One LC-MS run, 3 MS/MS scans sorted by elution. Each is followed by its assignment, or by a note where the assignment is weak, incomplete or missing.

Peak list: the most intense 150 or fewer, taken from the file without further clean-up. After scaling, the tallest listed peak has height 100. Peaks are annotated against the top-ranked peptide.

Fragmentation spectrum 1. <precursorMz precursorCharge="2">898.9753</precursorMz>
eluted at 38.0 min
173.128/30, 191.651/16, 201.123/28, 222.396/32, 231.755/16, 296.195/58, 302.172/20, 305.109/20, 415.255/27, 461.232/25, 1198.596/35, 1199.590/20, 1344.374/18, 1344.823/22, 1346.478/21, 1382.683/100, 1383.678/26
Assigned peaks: a2 = 173.13 | b2 = 201.12 | b3-H2O = 296.20 | internal SIT = 302.17 | b4 = 415.26 | y4 = 461.23 | y11 = 1198.60 | y11 13C = 1199.59 | y13 = 1382.68 | y13 13C = 1383.68
Interpretation: LSITPSPQVENAVAENK
Confidence: high
Cleavages seen: 4 of 16
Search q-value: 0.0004
Source protein: Pyruvate decarboxylase (SMACR_03488, A0A8S8ZJ11)
Position in protein: 350-366
Species: Sordaria macrospora

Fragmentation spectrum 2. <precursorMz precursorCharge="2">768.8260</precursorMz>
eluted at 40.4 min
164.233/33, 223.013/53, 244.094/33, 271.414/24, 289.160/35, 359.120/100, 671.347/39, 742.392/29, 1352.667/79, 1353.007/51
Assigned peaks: b2 = 244.09 | y2 = 289.16 | b3 = 359.12 | y6-CH4SO = 671.35
Interpretation: DQDAWDAAM(+15.99)LDNR
Confidence: high
Cleavages seen: 3 of 12
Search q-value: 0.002
Source protein: asparagine--tRNA ligase (SMACR_02218, A0A8S8ZUV0)
Position in protein: 251-263
Species: Sordaria macrospora

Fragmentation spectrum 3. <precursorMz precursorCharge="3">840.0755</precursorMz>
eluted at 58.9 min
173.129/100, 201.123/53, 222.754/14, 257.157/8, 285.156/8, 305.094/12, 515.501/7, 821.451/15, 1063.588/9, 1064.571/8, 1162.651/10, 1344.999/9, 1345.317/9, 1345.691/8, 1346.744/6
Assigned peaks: a2 = 173.13 | b2 = 201.12 | internal VGQ = 285.16 | y7 = 821.45 | y9 = 1063.59 | y10 = 1162.65
Interpretation: TVVGQFDYSDEDVNKGVTEFLR
Confidence: low

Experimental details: Sample organism: Sordaria macrospora. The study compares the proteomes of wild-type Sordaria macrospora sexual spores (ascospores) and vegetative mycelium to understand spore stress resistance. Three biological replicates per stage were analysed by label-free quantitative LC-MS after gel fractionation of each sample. Mycelium (liquid SWG, 4 days) or ascospores (solid SWG, 9-12 days) ground in liquid nitrogen, lysed; 12% SDS-PAGE lanes cut into 6 slices, in-gel digestion, C18 STAGE tips; nanoLC C18 on Q Exactive HF, data-dependent top-10 HCD. Conditions of this sample: genotype: wild type; medium: SWG medium. enzyme=trypsin. The instrument in this experiment was Q Exactive HF; ions were fragmented by HCD.